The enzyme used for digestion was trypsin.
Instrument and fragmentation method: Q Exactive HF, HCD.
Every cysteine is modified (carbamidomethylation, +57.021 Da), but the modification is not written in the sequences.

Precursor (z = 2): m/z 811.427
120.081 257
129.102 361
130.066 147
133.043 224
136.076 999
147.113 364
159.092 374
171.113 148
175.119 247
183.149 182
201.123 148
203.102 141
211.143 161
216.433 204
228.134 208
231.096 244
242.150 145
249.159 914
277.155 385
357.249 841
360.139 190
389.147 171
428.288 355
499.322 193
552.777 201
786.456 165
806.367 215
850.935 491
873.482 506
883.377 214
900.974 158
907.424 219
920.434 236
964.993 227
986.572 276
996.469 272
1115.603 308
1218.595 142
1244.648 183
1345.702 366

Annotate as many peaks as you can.
129.102 -> y1-H2O; 136.076 -> imm. Y; 147.113 -> y1; 159.092 -> imm. W; 183.149 -> int PL-CO; 201.123 -> int LS; 203.102 -> int TE-CO; 211.143 -> int PL; 231.096 -> int TE; 249.159 -> a2; 277.155 -> b2; 357.249 -> y3; 360.139 -> int TEE; 428.288 -> y4; 499.322 -> y5; 786.456 -> y7; 873.482 -> y8; 986.572 -> y9; 1115.603 -> y10; 1244.648 -> y11; 1345.702 -> y12

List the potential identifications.
LYTEELSTWAAPLK (99%)

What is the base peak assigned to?
m/z 136.076 is due to imm. Y, that is, the immonium ion of tyrosine.

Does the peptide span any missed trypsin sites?
None.

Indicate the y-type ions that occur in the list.
y1, y3, y4, y5, y7, y8, y9, y10, y11 and y12.

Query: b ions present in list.
b2.